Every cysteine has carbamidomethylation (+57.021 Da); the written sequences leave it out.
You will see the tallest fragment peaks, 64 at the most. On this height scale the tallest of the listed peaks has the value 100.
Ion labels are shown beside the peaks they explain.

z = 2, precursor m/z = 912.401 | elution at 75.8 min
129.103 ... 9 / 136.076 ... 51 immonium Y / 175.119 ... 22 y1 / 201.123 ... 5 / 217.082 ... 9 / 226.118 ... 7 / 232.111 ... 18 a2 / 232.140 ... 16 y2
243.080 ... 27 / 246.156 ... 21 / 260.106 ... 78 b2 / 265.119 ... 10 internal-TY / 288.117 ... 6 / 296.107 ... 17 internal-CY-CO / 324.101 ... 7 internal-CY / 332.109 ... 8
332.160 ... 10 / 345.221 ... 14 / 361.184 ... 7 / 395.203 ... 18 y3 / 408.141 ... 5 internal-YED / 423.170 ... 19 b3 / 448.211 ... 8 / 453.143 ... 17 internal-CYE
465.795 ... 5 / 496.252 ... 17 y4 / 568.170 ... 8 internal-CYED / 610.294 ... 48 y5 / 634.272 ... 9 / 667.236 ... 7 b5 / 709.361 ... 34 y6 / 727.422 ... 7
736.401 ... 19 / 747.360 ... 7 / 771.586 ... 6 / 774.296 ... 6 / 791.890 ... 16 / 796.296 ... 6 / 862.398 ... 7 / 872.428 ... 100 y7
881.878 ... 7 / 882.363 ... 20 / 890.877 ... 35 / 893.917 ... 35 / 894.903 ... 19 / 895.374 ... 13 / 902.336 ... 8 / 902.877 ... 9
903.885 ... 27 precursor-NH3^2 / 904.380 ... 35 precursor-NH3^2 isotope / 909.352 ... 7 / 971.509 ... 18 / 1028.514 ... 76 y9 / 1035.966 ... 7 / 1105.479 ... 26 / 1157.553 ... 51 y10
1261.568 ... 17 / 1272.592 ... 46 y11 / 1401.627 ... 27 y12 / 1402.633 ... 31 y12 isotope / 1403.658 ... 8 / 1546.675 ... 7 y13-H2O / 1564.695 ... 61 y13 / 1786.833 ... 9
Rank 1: VCYEDEGVYVNTYGR
Confidence: high, 99%
Alternatives: -
Chemical formula: C79H114N20O28S
Matched intensity: 65%
Bond coverage: 12 of 14
Observed mass: 1822.787 Da

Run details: Species: Homo sapiens. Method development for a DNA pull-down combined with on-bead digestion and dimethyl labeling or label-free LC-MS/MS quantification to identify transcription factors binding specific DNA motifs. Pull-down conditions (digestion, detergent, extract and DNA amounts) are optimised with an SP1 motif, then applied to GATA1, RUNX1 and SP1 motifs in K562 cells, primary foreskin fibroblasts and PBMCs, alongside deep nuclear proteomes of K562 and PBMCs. Tandem mass spectra were obtained by HCD.